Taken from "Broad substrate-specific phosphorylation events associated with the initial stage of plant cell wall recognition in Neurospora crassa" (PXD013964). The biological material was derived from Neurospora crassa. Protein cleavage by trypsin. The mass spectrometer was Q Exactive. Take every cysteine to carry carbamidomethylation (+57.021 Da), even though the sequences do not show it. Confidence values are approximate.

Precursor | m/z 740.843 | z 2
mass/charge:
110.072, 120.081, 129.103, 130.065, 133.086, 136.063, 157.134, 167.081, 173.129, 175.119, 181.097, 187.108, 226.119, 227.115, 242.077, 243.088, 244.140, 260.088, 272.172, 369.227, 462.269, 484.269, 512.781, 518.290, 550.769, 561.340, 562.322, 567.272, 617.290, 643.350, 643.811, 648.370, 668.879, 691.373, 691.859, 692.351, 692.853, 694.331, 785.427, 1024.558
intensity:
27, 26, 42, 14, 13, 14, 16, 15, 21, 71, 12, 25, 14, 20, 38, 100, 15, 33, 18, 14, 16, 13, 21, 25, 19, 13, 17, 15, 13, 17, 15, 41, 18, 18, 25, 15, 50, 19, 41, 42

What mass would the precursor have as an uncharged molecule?
1479.671 Da, calculated as (m/z − 1.00728) × 2.

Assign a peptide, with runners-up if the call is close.
1. GSDVGS[Phospho]IHSVSSIR 99%

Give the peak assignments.
110.07,H immonium
175.12,y1
242.08,b3-H2O
260.09,b3
462.27,y4
484.27,y9-H3PO4++
512.78,y10-H3PO4++
561.34,y5
562.32,y11-H3PO4++
648.37,y6
691.86,prec-H3PO4++
785.43,y7
1024.56,y10-H3PO4

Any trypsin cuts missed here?
None were missed.

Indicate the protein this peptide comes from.
Leucine Rich Repeat domain-containing protein (NCU00046, U9WGL9), residues 149 to 162.